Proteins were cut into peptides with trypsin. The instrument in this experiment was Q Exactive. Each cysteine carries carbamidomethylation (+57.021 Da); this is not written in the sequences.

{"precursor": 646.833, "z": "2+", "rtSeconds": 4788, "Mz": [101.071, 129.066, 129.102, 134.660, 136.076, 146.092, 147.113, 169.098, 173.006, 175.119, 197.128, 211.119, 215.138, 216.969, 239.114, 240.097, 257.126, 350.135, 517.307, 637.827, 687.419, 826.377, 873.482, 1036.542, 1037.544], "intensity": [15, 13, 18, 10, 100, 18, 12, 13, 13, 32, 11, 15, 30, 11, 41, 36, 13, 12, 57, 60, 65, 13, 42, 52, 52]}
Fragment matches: 101.07 [a1] | 136.08 [imm(Y)] | 175.12 [y1] | 239.11 [b2-H2O] | 240.10 [b2-NH3] | 257.13 [b2] | 350.14 [YGE internal] | 517.31 [y5] | 637.83 [p-H2O++] | 687.42 [y7] | 873.48 [y9] | 1036.54 [y10] | 1037.54 [y10 isotope]
Leading candidate: QQYGEGIATAVR (prob. 0.90)
PTMs: none | Chemical formula: C55H89N17O19 | Calculated mass: 1291.6521 Da | Matched intensity: 76%